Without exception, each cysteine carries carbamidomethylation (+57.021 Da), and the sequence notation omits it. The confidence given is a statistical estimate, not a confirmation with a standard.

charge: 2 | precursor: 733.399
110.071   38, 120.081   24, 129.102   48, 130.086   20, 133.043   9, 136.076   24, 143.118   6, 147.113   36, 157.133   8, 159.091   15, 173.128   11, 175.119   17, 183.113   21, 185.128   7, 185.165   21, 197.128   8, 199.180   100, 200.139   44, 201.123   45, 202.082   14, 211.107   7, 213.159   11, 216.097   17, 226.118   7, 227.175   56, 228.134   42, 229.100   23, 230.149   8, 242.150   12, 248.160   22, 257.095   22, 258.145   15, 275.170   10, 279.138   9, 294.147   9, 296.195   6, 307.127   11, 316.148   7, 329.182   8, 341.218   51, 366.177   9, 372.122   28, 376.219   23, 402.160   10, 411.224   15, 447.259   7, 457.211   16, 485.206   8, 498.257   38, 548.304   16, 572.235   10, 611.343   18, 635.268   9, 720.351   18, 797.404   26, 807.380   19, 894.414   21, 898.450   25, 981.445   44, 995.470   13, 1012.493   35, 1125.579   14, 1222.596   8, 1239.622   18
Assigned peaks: a2 at 199.180 | b2 at 227.175 | b3 at 341.218 | y1-18 at 129.102 | y4 at 498.257 | y1 at 147.113 | y9 at 1012.493 | y7 at 797.404 | y8 at 898.450 | immonium Y at 136.076 | y2 at 248.160 | y1-17 at 130.086 | y11 at 1239.622 | y5 at 611.343 | y3 at 411.224 | y10 at 1125.579 | y9-17 at 995.470 | int(NTGE) at 402.160 | int(LNT) at 329.182 | y11-17 at 1222.596 | y2-18 at 230.149
Best candidate: LLNLNTGEISYTK
Match probability: 99%
Mods: none
Elemental formula: C65H108N16O22
Calculated monoisotopic mass: 1464.7824 Da
Specificity: one end was not made by the enzyme
Residues the ladder does not order: G7-E8

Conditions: The study's record names Spodoptera frugiperda and Trichoplusia ni. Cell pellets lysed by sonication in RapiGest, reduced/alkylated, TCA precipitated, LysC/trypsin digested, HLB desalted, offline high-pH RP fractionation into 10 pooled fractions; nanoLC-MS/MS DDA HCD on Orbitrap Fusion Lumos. Digestion: trypsin. Processing: isotope clusters collapsed and converted to charge 1; other peaks left as measured.